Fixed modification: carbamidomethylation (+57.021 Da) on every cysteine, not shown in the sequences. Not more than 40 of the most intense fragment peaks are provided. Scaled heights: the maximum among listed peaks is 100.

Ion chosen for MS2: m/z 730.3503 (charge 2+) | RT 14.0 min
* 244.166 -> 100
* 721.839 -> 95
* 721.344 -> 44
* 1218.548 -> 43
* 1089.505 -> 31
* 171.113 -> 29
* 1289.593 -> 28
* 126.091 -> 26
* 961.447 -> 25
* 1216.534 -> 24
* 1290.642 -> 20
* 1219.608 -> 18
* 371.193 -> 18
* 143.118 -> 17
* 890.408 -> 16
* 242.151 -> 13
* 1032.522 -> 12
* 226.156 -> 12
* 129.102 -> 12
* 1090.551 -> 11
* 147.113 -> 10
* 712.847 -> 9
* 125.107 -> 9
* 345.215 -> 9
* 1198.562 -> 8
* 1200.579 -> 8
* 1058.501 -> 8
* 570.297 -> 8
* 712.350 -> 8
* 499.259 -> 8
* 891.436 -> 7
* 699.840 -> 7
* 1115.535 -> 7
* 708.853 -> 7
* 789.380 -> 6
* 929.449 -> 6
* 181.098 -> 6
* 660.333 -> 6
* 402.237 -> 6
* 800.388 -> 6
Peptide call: [+42.0106]-KAEGAATEEEGTPK
Match confidence: 0.99
Other candidates: none
Modified residues: acetylation on the N-terminus | Chemical formula: C60H98N16O26 | Monoisotopic mass: 1458.6838 Da | Protein match: Brain acid soluble protein 1 (BASP1, P80723) | Protein positions: 25-38 | Organism: Homo sapiens | Precursor neutral mass: 1458.686 Da
Peak assignments:
y_1-H2O	129.102
a_1	143.118
y_1	147.113
b_1	171.113
y_2-H2O	226.156
b_2	242.151
y_2	244.166
y_3	345.215
b_3	371.193
y_4	402.237
b_5	499.259
b_6	570.297
y_6	660.333
precursor-H2O^2+	721.344
precursor-NH3^2+	721.839
b_8	800.388
y_8	890.408
y_9	961.447
y_11	1089.505
b_12	1216.534
y_12	1218.548
y_13	1289.593

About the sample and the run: Taxon: Homo sapiens. Protease for the digest: trypsin. The method of fragmentation was HCD.